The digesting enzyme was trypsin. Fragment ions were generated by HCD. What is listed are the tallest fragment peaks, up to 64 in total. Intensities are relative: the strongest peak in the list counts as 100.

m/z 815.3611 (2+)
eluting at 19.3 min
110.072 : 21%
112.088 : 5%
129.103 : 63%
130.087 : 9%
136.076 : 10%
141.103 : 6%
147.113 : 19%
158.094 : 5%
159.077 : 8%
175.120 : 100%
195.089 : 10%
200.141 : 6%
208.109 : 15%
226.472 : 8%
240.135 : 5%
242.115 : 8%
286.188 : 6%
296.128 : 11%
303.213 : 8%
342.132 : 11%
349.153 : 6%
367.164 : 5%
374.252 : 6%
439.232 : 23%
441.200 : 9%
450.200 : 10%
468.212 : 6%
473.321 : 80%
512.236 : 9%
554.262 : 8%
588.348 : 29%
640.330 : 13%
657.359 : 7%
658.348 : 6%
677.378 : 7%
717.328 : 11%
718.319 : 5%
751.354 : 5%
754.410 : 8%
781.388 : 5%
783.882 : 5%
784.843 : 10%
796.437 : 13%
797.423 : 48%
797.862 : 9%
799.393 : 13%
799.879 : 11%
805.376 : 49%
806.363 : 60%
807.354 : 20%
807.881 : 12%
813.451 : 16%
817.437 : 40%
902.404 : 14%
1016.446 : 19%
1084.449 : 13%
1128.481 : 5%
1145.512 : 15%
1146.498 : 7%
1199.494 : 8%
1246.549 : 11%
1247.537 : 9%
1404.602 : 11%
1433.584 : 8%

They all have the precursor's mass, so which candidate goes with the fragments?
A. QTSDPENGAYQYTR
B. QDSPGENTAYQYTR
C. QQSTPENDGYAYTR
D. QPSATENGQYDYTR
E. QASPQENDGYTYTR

Which one? D, QPSATENGQYDYTR. Count the b and y ions that match: 2 for A, 3 for B, 2 for C, 8 for D and 4 for E.

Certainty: high
Annotation:
y1 175.120
y3 439.232
y4 554.262
y5 717.328
y7 902.404
y8 1016.446
y10 1246.549
y12 1404.602
y1-NH3 158.094
y9-NH3 1128.481
b2-H2O 208.109
b3-NH3 296.128
b4-NH3 367.164
b5-NH3 468.212
precursor-H2O 2+ 806.363
int. GQY 349.153
immonium R-NH3 112.088
immonium Y 136.076